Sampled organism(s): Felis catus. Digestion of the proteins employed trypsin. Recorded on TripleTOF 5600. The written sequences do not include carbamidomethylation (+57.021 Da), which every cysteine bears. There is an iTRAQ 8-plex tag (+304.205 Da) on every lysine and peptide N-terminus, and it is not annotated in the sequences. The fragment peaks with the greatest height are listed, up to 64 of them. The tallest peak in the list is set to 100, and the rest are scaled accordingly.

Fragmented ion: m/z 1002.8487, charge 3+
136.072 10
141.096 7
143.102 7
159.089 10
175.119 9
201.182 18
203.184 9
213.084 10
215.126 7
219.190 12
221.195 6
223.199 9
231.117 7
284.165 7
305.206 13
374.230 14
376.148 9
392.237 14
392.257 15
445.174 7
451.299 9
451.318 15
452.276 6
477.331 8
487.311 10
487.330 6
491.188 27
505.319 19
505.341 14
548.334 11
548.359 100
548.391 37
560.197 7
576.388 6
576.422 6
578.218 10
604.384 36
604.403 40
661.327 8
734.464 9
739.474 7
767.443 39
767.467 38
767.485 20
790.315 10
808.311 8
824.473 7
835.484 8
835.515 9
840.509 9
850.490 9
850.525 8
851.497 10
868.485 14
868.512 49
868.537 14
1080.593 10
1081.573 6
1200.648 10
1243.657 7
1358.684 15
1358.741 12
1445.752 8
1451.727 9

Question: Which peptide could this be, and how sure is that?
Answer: {"SLVYTPDYDSFTLDSYTWPK": "near certain"}

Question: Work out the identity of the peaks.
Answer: 159.089 imm W, 392.237 b1, 451.318 y1, 477.331 a2, 487.311 b2-H2O, 505.319 b2, 604.403 b3, 734.464 y3, 767.467 b4, 835.484 y4, 850.490 b5-H2O, 868.512 b5, 1080.593 b7, 1243.657 b8, 1358.684 b9

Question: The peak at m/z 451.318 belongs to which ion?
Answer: The ion at m/z 451.318 is y1, corresponding to the last residue (K), charge 1+.

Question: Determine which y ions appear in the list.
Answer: y1, y3 and y4.

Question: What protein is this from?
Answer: Malic enzyme (ME3, A0ABI7YKI8), residues 675 to 694.

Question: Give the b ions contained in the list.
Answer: b1, b2, b3, b4, b5, b7, b8 and b9.